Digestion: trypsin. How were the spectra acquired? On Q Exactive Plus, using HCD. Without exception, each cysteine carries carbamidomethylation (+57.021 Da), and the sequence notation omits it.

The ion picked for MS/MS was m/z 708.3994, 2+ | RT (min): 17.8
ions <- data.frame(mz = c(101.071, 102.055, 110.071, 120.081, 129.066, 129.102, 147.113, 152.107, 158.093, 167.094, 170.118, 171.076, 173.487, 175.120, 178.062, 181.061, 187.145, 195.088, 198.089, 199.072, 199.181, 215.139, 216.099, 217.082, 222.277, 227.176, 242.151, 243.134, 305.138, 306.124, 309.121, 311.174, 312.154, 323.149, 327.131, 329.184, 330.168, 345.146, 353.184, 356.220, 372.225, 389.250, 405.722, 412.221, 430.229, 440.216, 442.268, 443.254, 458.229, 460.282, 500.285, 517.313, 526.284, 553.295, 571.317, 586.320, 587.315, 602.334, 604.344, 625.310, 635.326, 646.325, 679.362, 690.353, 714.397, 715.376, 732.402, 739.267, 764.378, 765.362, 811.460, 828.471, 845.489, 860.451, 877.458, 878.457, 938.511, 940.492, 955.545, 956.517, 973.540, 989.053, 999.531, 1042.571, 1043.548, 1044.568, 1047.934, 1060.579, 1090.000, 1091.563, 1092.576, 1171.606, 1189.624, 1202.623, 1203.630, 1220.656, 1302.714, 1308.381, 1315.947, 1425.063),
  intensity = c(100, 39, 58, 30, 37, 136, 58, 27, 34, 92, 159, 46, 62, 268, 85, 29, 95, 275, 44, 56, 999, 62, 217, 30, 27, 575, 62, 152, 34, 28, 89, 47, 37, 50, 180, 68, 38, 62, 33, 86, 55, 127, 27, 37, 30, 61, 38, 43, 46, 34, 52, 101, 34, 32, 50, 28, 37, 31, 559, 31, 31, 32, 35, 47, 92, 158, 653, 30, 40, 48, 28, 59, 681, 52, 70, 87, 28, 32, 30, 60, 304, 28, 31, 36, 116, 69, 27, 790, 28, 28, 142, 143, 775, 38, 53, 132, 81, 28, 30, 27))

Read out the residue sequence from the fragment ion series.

A neutral mass of 1414.784 Da follows from the precursor at m/z 708.3994 with charge 2+.

y ions read from the C-terminal end; the starting point is water plus a proton (19.018):
y1 175.120: +156.102 = R
y? 389.250: +214.130 = tentatively L/I + T, order unknown
y? 517.313: +128.063 = Q
y? 604.344: +87.031 = S
y? 732.402: +128.058 = Q
y? 845.489: +113.087 = L/I
y? 973.540: +128.051 = Q
y? 1060.579: +87.039 = S
y? 1189.624: +129.045 = E
y? 1302.714: +113.090 = L/I
What is left from the last y ion to MH+: 113.08 = L/I

From the N-terminus, the b series, with one proton (1.007) as its origin:
b2 227.176: +226.169 = a gap consistent with L/I + L/I
b3 356.220: +129.044 = E
b4 443.254: +87.034 = S
b5 571.317: +128.063 = Q

Result: LLESQLQSQ[214.130 Da]R, incomplete where a mass is shown. Read L as L or I.

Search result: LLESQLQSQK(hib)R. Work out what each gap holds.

K(hib) accounts for the 214.130 gap (calc. 214.132).
Its calculated mass is 1414.778 Da, and the precursor gives 1414.784.

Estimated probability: 90%
Identified fragments:
mz,ion
101.071,imm(Q)
102.055,imm(E)
158.093,y1-17
175.120,y1
198.089,int(SQ-18)
199.072,int(ES-18)
199.181,a2
215.139,int(LE-28)
216.099,int(SQ)
217.082,int(ES)
227.176,b2
242.151,int(QL)
243.134,int(LE)
311.174,int(SQL-18)
312.154,int(LES-18)
329.184,int(SQL)
330.168,int(LES)
356.220,b3
372.225,y2-17
389.250,y2
412.221,int(SQK(hib)-18)
430.229,int(SQK(hib))
443.254,b4
458.229,int(LESQ)
500.285,y3-17
517.313,y3
553.295,b5-18
571.317,b5
587.315,y4-17
604.344,y4
714.397,y5-18
715.376,y5-17
732.402,y5
845.489,y6
955.545,y7-18
956.517,y7-17
973.540,y7
1042.571,y8-18
1043.548,y8-17
1060.579,y8
1171.606,y9-18
1189.624,y9
1302.714,y10